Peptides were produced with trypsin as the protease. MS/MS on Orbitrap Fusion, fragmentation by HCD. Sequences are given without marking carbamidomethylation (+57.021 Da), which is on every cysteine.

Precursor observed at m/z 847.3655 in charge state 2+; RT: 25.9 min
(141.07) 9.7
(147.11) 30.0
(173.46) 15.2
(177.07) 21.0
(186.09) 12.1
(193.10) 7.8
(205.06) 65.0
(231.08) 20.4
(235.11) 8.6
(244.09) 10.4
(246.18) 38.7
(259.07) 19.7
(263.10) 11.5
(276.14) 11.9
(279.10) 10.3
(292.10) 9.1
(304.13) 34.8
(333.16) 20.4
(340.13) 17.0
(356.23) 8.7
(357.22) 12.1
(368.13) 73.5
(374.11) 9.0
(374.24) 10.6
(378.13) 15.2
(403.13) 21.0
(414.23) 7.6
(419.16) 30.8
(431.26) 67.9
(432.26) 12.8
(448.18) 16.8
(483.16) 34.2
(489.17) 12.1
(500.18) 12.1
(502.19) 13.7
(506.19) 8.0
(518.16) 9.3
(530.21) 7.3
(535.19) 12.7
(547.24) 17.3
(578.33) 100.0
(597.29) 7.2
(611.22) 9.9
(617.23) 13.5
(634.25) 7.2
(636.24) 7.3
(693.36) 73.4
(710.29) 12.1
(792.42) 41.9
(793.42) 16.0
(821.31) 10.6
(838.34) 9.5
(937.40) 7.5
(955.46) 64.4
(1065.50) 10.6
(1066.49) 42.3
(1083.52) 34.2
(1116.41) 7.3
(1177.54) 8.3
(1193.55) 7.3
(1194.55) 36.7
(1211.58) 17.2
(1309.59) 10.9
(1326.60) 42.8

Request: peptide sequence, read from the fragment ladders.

The neutral mass of the precursor (m/z 847.3655, 2+) is 1692.716 Da.

y ions: C-terminus first, starting mass water plus a proton (19.018):
y1 147.11: +128.09 = K
y2 246.18: +99.07 = V
y3 374.24: +128.06 = Q
y4 431.26: +57.02 = G
y5 578.33: +147.07 = F
y6 693.36: +115.03 = D
y7 792.42: +99.06 = V
y8 955.46: +163.04 = M(+31.99)
y9 1083.52: +128.06 = Q
y10 1211.58: +128.06 = Q
y11 1326.60: +115.02 = D
From the last y ion up to MH+: 367.12 = residues left unassigned

b ions: N-terminus first, starting mass one proton (1.007):
b2 205.06: +204.05 = a gap that may be G + M(+15.99) (this step gives no order)
b3 368.13: +163.07 = Y
b4 483.16: +115.03 = D
b5 611.22: +128.06 = Q
b? 1116.41: +505.19 = residues left unassigned

That gives <204.05>YDQQM(diox)VDFGQVK; these steps do not settle the rest.

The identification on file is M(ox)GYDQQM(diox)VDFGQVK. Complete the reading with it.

204.05 Da is M(ox)G, whose residues add up to 204.057.
Peptide mass: 1692.712 Da (calculated).

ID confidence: 0.90
Marked peaks: y1 (147.11) | y2 (246.18) | y3 (374.24) | y4 (431.26) | y5 (578.33) | y6 (693.36) | y7 (792.42) | y8 (955.46) | y9 (1083.52) | y10 (1211.58) | y11 (1326.60) | b2 (205.06) | b3 (368.13) | b4 (483.16) | b5 (611.22) | b9 (1116.41) | y3-H2O (356.23) | y3-NH3 (357.22) | y4-NH3 (414.23) | y9-H2O (1065.50) | y9-NH3 (1066.49) | y10-H2O (1193.55) | y10-NH3 (1194.55) | y10-H2O²⁺ (597.29) | y11-NH3 (1309.59) | b2-CH4SO (141.07) | b3-CH4SO (304.13) | b4-CH4SO (419.16) | a2 (177.07) | a3 (340.13) | int(GQ) (186.09) | int(DF-CO) (235.11) | int(DQ) (244.09) | int(DF) (263.10) | int(YD) (279.10) | int(QM(diox)) (292.10) | int(FGQ) (333.16) | int(M(diox)VD) (378.13) | int(DFGQ) (448.18) | int(QM(diox)VD) (506.19)